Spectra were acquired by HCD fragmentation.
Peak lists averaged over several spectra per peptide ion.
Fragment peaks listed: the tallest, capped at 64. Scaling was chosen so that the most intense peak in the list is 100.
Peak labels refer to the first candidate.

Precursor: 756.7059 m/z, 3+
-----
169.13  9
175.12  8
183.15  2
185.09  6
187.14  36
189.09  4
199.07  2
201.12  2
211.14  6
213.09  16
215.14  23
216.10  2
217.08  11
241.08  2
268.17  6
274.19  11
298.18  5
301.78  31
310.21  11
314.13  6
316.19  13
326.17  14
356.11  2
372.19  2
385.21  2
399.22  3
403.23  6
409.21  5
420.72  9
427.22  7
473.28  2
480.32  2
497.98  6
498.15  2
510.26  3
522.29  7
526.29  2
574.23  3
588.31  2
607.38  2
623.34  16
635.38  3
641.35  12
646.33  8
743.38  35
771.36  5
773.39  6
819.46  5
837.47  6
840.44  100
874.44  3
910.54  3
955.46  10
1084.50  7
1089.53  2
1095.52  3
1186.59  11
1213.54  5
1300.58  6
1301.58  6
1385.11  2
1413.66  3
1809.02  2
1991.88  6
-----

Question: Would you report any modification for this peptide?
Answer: Yes, this peptide has dioxidation on P4.

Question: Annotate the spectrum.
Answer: 175.12 -> y1 | 185.09 -> int. DP-CO | 187.14 -> a2 | 189.09 -> int. SE-CO | 199.07 -> int. SE-H2O | 201.12 -> int. LS | 213.09 -> int. DP | 215.14 -> b2 | 217.08 -> int. SE | 274.19 -> y2 | 298.18 -> b3-H2O | 310.21 -> int. PVL | 316.19 -> b3 | 372.19 -> y6^2 | 403.23 -> y3 | 420.72 -> y7^2 | 427.22 -> b4-H2O | 526.29 -> int. PVLSE | 646.33 -> y5 | 743.38 -> y6 | 840.44 -> y7 | 955.46 -> y8 | 1084.50 -> y9 | 1213.54 -> y10 | 1300.58 -> y11 | 1301.58 -> y11 isotope | 1413.66 -> y12

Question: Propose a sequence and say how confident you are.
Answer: TLTP(diox)DVPVLSEEDPPGWEVR
Chance of being right: 0.98

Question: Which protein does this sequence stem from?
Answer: 3'(2'),5'-bisphosphate nucleotidase CysQ (cysQ, P22255), residues 54 to 73.

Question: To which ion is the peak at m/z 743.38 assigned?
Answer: At m/z 743.38 the ion is y6, which denotes the last 6 residues (PGWEVR), charge 1+.